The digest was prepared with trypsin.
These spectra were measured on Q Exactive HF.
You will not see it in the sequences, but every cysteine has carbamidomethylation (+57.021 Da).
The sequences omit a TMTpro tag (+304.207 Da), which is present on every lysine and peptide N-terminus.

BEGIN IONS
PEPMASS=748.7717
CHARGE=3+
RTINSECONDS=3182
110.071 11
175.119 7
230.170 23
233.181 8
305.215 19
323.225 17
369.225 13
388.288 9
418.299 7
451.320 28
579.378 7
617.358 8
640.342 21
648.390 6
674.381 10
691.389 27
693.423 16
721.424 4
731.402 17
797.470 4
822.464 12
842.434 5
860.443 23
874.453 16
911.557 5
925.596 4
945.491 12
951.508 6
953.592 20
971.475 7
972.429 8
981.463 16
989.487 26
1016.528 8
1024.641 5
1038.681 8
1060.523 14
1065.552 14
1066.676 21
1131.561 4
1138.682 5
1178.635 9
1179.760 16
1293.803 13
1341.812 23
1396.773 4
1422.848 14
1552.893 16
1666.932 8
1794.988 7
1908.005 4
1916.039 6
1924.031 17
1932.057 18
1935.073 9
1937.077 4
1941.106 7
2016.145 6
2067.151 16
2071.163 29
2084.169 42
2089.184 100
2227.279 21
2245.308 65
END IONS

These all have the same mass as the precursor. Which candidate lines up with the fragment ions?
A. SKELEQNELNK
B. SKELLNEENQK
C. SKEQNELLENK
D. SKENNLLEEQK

B, which is SKELLNEENQK. Series b and y, matched ions: 4 for A, 12 for B, 2 for C and 3 for D.

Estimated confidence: 99%
Peak assignments:
- y1, 451.320
- b4, 1066.676
- b3, 953.592
- intact tag, 305.215
- b5, 1179.760
- y3, 693.423
- b7, 1422.848
- y6, 1065.552
- b6, 1293.803
- y4, 822.464
- y7, 1178.635
- a4, 1038.681
- y2, 579.378
- y5, 951.508
- a3, 925.596